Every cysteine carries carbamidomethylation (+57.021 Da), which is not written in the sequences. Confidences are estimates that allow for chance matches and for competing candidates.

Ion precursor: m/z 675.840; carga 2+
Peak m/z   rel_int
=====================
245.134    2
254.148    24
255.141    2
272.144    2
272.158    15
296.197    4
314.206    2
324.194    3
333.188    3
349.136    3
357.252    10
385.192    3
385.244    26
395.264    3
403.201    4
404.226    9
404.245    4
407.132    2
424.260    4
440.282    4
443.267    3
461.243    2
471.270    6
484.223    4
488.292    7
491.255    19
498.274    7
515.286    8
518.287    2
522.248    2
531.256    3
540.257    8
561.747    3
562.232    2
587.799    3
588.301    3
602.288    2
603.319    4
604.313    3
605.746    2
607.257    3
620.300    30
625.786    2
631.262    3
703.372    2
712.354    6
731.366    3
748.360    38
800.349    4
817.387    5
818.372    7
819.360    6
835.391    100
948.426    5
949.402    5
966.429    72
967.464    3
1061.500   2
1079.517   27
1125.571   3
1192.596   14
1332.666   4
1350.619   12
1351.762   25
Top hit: ASLLMSQESAASR
How sure: 99%
Calculated monoisotopic mass: 1349.6609 Da; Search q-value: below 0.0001; Organism: Brucella abortus; Order not fixed by the main ion series: A1-S2, A11-R13
Fragment matches: y3 at 333.188, y4 at 404.226, y5 at 491.255, y6 at 620.300, y7 at 748.360, y8 at 835.391, y9 at 966.429, y10 at 1079.517, y10 2+ at 540.257, y11 at 1192.596, b3 at 272.158, b4 at 385.244, b6 at 603.319, b7 at 731.366, y6-H2O at 602.288, y8-H2O at 817.387, y8-NH3 at 818.372, y9-H2O at 948.426, y9-NH3 at 949.402, y10-H2O at 1061.500, y10-H2O 2+ at 531.256, y11-H2O 2+ at 587.799, b3-H2O at 254.148, b5-H2O at 498.274, a4 at 357.252, int. LM at 245.134, int. SLL-H2O at 296.197, int. SLL at 314.206, y11-H2O 2+ iso1 at 588.301

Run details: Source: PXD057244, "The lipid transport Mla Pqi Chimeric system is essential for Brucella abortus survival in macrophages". The sample was taken from Brucella abortus. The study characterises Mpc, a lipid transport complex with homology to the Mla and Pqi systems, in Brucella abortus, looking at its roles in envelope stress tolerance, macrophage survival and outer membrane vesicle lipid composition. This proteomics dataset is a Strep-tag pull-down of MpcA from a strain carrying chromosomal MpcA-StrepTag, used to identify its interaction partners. Experimental condition: material: cell lysate; extract: Strep-tag affinity pull-down of MpcA (MagStrep XT beads). Cleaved with trypsin. Instrument of acquisition: timsTOF Pro.